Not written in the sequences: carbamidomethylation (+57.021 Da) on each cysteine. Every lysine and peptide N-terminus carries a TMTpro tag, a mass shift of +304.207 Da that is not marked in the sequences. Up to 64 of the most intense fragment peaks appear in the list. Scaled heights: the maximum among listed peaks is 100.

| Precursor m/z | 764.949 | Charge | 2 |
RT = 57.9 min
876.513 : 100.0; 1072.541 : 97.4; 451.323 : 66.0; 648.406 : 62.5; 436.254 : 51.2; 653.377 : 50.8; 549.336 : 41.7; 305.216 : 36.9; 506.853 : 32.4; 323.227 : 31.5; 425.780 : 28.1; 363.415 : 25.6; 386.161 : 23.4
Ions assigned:
m/z 451.323: y1
m/z 653.377: y3
m/z 436.254: b1
m/z 549.336: b2
m/z 648.406: b3
m/z 876.513: b5
m/z 305.216: whole tag
Sequence: MLVLDSDK
Confidence: 0.99
Molecular formula: C55[13C]14H119N11[15N]4O20S
Monoisotopic mass: 1527.8828 Da
Cleavages seen: 5 of 7
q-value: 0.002
Species: Homo sapiens

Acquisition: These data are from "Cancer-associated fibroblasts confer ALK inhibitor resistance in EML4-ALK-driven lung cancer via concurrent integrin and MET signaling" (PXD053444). Taxonomy: Homo sapiens. The sample: run type: fraction series; extract: whole proteome (no phospho-enrichment); tmt channels: vehicle (DMSO) or ALK inhibitor (AL1), monoculture or coculture with fibroblasts, 4 replicates each; fraction: 19. Cleaved with trypsin. What were the spectra measured on? Q Exactive.